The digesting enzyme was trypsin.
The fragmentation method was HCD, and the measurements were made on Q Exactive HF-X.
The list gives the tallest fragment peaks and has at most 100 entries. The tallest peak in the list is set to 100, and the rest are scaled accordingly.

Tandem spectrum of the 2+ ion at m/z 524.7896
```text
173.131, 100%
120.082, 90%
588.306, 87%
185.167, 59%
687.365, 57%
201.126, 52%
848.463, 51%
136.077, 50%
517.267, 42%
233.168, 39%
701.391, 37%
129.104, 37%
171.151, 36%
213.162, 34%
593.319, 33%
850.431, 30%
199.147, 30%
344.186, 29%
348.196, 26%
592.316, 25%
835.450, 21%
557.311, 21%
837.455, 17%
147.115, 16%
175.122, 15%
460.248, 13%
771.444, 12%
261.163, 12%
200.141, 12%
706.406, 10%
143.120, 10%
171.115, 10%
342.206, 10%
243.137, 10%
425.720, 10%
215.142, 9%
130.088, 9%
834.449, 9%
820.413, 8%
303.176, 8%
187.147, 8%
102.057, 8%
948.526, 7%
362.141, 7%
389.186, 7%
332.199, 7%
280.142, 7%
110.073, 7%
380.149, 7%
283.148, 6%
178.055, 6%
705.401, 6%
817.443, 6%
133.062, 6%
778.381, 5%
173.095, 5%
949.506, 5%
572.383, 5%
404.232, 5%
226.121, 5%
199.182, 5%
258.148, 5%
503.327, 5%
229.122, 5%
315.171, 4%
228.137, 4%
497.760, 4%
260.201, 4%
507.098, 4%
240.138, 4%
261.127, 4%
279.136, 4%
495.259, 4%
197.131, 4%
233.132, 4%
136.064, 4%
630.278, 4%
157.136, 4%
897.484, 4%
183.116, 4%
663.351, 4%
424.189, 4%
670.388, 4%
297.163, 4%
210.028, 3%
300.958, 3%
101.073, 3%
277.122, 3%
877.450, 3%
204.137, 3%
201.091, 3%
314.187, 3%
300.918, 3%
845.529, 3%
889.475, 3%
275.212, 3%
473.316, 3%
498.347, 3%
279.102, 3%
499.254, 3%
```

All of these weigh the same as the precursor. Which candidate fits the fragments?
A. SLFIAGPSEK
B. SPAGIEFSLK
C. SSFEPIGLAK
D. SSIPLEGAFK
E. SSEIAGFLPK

(A)

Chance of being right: 0.90
Peaks accounted for: [(147.115, "y1"), (460.248, "y4"), (517.267, "y5"), (588.306, "y6"), (701.391, "y7"), (848.463, "y8"), (201.126, "b2"), (348.196, "b3"), (129.104, "y1-H2O"), (130.088, "y1-NH3"), (258.148, "y2-H2O"), (499.254, "y5-H2O"), (183.116, "b2-H2O"), (173.131, "a2"), (226.121, "int. AGP"), (332.199, "int. FIA"), (102.057, "immonium E"), (120.082, "immonium F")]